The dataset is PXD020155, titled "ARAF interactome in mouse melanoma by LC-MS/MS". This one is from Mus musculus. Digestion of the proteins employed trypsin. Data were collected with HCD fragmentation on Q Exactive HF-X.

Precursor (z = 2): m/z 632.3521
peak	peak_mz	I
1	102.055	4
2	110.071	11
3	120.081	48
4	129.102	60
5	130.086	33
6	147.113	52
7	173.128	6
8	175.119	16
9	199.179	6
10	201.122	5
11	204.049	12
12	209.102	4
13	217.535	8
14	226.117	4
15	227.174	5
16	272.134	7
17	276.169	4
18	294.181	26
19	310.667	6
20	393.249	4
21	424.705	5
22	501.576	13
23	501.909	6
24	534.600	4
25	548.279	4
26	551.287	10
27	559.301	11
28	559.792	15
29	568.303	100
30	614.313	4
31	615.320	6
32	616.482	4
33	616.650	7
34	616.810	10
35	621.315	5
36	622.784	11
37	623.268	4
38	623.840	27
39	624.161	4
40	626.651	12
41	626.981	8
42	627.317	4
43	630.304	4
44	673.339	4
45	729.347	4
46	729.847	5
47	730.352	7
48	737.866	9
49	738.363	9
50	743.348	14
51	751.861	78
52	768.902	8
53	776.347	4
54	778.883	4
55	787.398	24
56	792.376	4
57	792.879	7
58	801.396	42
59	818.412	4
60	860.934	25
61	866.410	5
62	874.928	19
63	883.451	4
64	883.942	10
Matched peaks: 147.113 -> y1 +K, 272.134 -> b2 +RD, 548.279 -> b4 +YL, 424.705 -> b6^2 +HY, 559.301 -> b8^2 +IR, 129.102 -> y1-H2O, 130.086 -> y1-NH3, 623.840 -> parent-NH3^2, 110.071 -> immonium H
Best candidate: RDYLHYIRK (strong)
Mods: none | Molecular formula: C58H90N18O14 | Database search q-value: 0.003 | Precursor neutral mass: 1262.690 Da | Residues whose order the peaks leave open: R1-D2, Y3-L4, H5-Y6, I7-R8